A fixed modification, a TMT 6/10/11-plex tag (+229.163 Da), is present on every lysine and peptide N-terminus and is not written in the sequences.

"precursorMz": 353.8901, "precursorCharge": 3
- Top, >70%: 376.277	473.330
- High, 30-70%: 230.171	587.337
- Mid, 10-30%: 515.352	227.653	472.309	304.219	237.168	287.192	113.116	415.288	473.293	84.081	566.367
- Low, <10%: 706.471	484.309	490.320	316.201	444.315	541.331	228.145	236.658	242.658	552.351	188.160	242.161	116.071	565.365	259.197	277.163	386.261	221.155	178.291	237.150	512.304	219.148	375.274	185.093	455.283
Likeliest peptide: VGSGGPK (moderate) or VSGGGPK (very weak)
Different peptides fit this precursor.
Neutral mass: 1058.648 Da
Assigned peaks for the leading candidate: 376.277: y1; 473.330: y2; 237.168: y2^2+; 386.261: b2; 473.293: b3; 587.337: b5; 455.283: b3-H2O; 512.304: b4-H2O; 230.171: whole tag

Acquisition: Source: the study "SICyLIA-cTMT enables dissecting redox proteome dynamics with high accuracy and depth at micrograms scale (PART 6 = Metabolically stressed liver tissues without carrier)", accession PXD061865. The analysed material came from Mus musculus. This study develops SICyLIA-TMT, which labels reduced and reversibly oxidized cysteines with light and heavy iodoacetamide and multiplexes samples with TMT, to quantify cysteine oxidation and protein levels together. This part measures liver tissue from leptin-deficient obese ob/ob mice and lean wild-type mice without a carrier channel, with all samples mixed in one TMT set. The sample: strain: C57BL/6J background; material: liver; tmt channels: wild type and ob/ob mouse livers. Protease for the digest: trypsin. Recorded on Orbitrap Fusion Lumos. Fragments with a clear isotope pattern were recalculated as singly charged ions.